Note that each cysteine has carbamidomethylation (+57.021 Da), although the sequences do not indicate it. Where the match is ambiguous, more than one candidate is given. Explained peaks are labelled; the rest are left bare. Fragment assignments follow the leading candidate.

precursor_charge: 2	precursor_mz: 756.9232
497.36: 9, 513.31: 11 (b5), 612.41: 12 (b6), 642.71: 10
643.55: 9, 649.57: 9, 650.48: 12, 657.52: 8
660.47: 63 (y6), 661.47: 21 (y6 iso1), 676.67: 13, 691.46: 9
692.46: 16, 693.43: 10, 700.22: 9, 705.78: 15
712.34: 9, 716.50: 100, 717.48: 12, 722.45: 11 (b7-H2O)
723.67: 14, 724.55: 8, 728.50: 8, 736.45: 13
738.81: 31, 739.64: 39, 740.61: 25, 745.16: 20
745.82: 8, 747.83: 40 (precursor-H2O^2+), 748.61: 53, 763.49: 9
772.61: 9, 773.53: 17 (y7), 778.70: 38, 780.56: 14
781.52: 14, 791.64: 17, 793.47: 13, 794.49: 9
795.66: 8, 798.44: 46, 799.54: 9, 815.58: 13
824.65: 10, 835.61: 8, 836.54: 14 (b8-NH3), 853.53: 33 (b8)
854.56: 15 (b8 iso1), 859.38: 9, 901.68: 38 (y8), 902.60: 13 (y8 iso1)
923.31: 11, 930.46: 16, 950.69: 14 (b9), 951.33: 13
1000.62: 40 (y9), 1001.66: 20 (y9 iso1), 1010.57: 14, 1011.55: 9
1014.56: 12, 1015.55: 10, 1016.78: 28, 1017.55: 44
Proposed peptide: EVNAVVQIPSTVTR
Estimated confidence: 0.99
Mods: none
Formula: C65H113N19O22
Error: +0.7 ppm
Explained intensity: 30%
Bond coverage: 5 of 13
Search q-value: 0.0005
Neutral mass: 1511.832 Da

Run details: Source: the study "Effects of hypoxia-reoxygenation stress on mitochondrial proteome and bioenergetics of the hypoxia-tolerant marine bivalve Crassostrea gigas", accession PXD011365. The sample analysed here came from Magallana gigas. Cleaved with trypsin. Fragment tolerance: 0.5 m/z.